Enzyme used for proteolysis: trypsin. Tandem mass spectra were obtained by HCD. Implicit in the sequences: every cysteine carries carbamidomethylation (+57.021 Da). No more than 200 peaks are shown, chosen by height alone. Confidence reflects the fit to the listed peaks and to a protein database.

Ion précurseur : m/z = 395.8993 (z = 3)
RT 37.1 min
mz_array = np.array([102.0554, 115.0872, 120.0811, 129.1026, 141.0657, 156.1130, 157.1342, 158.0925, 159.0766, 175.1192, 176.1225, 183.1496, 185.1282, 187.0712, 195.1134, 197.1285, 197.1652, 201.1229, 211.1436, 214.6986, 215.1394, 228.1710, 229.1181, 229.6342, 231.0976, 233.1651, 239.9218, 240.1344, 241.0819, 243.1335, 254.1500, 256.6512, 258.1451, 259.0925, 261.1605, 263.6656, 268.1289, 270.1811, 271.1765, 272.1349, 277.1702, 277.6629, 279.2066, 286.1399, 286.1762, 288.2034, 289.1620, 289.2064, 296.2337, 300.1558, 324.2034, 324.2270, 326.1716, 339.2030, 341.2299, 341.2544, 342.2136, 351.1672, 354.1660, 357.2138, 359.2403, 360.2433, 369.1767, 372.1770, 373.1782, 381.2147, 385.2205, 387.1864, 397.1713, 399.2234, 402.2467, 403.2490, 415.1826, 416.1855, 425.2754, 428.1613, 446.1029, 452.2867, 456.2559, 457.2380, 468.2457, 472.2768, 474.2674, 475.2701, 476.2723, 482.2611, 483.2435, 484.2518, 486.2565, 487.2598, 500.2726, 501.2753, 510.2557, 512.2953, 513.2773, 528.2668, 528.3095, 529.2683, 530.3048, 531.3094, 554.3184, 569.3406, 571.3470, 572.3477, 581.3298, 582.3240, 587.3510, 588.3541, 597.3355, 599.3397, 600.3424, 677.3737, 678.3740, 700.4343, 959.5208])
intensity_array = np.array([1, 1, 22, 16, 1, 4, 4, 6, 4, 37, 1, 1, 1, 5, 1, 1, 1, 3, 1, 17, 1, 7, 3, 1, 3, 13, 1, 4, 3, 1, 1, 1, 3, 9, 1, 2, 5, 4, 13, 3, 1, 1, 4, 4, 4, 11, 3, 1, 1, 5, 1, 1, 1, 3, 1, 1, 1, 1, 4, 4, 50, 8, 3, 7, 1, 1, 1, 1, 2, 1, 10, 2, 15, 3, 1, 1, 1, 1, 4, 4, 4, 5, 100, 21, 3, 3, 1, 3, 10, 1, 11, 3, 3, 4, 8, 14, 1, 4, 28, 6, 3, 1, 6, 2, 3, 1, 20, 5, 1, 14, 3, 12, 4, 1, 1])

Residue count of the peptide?
The peptide is 10 residues long.

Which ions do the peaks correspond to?
y1 +R 175.1192, y2 +I 288.2034, y3 +A 359.2403, y4 +D 474.2674, y5 +I 587.3510, y6 +I 700.4343, b2 +VK 228.1710, b3 +E 357.2138, b4 +E 486.2565, b5 +I 599.3397, y1-NH3 158.0925, y2-NH3 271.1765, y3-H2O 341.2299, y3-NH3 342.2136, y4-H2O 456.2559, y4-NH3 457.2380, y5-H2O 569.3406, b2-NH3 211.1436, b3-H2O 339.2030, b4-H2O 468.2457, b5-H2O 581.3298, a5 571.3470, internal-AI-CO 157.1342, internal-DA-CO 159.0766, internal-AI 185.1282, internal-DA 187.0712, internal-ID-CO 201.1229, internal-EI-CO 215.1394, internal-ID 229.1181, internal-EE-CO 231.0976, internal-KE-H2O 240.1344, internal-EE-H2O 241.0819, internal-EI 243.1335, internal-KE 258.1451, internal-EE 259.0925, internal-IDA 300.1558, internal-EEI-H2O 354.1660, internal-KEE-H2O 369.1767, internal-EEI 372.1770, internal-KEE 387.1864, internal-KEEI 500.2726, imm. E 102.0554, y1 isotope 176.1225, y2 isotope 289.2064, y3 isotope 360.2433, internal-EEI isotope 373.1782, y4 isotope 475.2701, y4 2nd isotope 476.2723, b4 isotope 487.2598, internal-KEEI isotope 501.2753, a5 isotope 572.3477, y5 isotope 588.3541, b5 isotope 600.3424

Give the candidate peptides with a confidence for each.
VKEEIIDAIR (near certain)

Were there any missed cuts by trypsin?
1 altogether: after K2.

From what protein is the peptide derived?
Ena/VASP-like protein (EVL, Q9UI08, Homo sapiens), residues 398 to 407; it is shared, with other genes numbering 1.

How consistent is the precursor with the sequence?
Calc. m/z 395.8994, error -0.4 ppm.